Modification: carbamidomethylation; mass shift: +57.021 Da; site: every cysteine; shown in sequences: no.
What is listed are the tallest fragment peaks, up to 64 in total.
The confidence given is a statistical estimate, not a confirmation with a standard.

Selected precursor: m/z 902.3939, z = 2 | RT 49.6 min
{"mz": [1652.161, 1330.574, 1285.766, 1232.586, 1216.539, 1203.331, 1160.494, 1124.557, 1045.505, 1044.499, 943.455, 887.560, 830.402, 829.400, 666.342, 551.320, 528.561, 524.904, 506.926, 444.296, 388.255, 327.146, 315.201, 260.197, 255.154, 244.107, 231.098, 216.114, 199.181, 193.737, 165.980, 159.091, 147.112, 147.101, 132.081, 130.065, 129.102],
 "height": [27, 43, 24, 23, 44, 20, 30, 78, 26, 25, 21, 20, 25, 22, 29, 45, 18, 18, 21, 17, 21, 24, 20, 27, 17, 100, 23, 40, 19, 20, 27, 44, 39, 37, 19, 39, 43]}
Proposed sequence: GWTENGDTNYDYGAIK (99%)
Elemental formula: C79H110N20O29 | Calculated monoisotopic mass: 1802.7748 Da | Mass error: -0.8 ppm | Cleavages seen: 11 of 15 | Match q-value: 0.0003 | Measured neutral mass: 1802.773 Da | Order not shown by the fragments: G1-W2, T3-E4, G6-D7, G13-A14
Peak assignments: 129.102 [y1-H2O], 147.112 [y1], 159.091 [imm. W], 216.114 [a2], 231.098 [int(TE)], 244.107 [b2], 260.197 [y2], 327.146 [b3-H2O], 388.255 [y4], 551.320 [y5], 666.342 [y6], 829.400 [y7], 943.455 [y8], 1044.499 [y9], 1045.505 [y9 isotope], 1216.539 [y11], 1330.574 [y12]

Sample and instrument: Biological source: Bacillus amyloliquefaciens. The sample: strain: Ba168 (CGMCC 6462); material: culture supernatant proteins; medium: inorganic nitrogen medium (glucose, ammonium sulfate); time: 72 h; extract: ammonium sulfate precipitate, tryptic digest. Peptides were generated by digestion with trypsin. The instrument was Q Exactive.